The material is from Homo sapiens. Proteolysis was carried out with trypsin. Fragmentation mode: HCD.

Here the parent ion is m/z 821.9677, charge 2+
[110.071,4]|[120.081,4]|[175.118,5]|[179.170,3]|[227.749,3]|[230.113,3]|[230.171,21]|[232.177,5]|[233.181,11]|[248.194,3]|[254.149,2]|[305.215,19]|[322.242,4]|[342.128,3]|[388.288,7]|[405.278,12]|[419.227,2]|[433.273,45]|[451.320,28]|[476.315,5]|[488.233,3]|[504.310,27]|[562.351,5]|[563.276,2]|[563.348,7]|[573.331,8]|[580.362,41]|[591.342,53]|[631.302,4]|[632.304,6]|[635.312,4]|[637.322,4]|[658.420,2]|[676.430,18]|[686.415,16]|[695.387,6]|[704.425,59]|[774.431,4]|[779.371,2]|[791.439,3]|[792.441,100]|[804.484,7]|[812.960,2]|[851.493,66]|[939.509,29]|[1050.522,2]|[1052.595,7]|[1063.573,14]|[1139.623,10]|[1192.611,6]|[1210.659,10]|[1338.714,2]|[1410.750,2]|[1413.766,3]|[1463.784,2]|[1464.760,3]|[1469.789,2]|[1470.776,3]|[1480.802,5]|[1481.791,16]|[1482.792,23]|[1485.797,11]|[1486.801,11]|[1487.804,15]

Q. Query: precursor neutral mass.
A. (m/z − 1.00728) × 2 = 1641.921 Da.

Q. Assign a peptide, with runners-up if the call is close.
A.
  [TMTpro]-QASLFPDEK[TMTpro] (0.99)

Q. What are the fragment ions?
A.
y_4	792.441
b_5	851.493
b_4	704.425
b_3	591.342
b_1	433.273
y_2	580.362
y_5	939.509
y_1	451.320
b_2	504.310
intact tag	305.215
a_4	676.430
b_4-H2O	686.415
b_7	1063.573
a_1	405.278
y_7	1139.623
y_8	1210.659
b_3-H2O	573.331
y_6	1052.595
a_3	563.348
b_8	1192.611
y_3	695.387
a_2	476.315
y_2-H2O	562.351
imm. F	120.081
y_4-H2O	774.431
int PDE	342.128
precursor-H2O(2+)	812.960
int ASLF	419.227

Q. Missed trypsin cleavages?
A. No site was missed.

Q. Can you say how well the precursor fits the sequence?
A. That is an error of -0.9 ppm, since the calculated m/z is 821.9684.

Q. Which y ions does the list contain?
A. y1, y2, y3, y4, y5, y6, y7 and y8.

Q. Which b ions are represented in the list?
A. b1, b2, b3, b4, b5, b7 and b8.